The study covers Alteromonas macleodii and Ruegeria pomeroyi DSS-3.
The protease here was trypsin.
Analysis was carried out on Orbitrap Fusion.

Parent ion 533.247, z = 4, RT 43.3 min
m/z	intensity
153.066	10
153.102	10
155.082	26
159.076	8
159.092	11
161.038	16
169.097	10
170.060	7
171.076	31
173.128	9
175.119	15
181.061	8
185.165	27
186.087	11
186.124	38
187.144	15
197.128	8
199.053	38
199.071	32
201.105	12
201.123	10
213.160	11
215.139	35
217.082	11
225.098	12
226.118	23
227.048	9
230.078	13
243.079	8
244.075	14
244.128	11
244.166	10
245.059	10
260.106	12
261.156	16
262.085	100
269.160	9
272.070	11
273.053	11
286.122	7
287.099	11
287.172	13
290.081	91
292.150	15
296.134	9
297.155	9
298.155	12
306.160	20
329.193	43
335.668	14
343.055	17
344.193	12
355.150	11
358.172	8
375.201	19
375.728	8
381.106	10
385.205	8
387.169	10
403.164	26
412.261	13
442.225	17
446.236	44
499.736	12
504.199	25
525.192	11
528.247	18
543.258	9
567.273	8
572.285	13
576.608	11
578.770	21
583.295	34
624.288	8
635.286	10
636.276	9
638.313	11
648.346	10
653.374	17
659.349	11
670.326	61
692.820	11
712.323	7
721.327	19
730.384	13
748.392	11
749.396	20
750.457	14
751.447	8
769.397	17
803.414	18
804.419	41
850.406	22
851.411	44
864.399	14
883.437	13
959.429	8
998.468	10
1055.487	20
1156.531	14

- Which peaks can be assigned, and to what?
  261.156 is y2 +NK, 375.201 is y3 +N, 446.236 is y4 +A, 583.295 is y5 +H, 292.150 is y5++, 670.326 is y6 +S, 335.668 is y6++, 769.397 is y7 +V, 385.205 is y7++, 883.437 is y8 +N, 442.225 is y8++, 998.468 is y9 +N(deam), 499.736 is y9++, 1055.487 is y10 +G, 528.247 is y10++, 1156.531 is y11 +T, 578.770 is y11++, 692.820 is y13++ +PM, 721.327 is y14++ +G, 864.399 is y17++ +TGK, 576.608 is y17+++, 290.081 is b2 +C(cam)E, 403.164 is b3 +L, 244.128 is y2-NH3, 358.172 is y3-NH3, 635.286 is y12-H2O++, 712.323 is y14-H2O++, 272.070 is b2-H2O, 262.085 is a2, 269.160 is int. TGK-H2O, 286.122 is int. GPM, 287.099 is int. GN(deam)N, 287.172 is int. TGK, 296.134 is int. SHA, 344.193 is int. TGKG, 387.169 is int. GPMT

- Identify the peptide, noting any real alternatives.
  1. C(cam)ELTGKGPMTGN(deam)NVSHANNK	98%

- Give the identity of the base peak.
  The peak at m/z 262.085 is the ion a2, which here means the first 2 residues (CE), charge 1+, minus CO.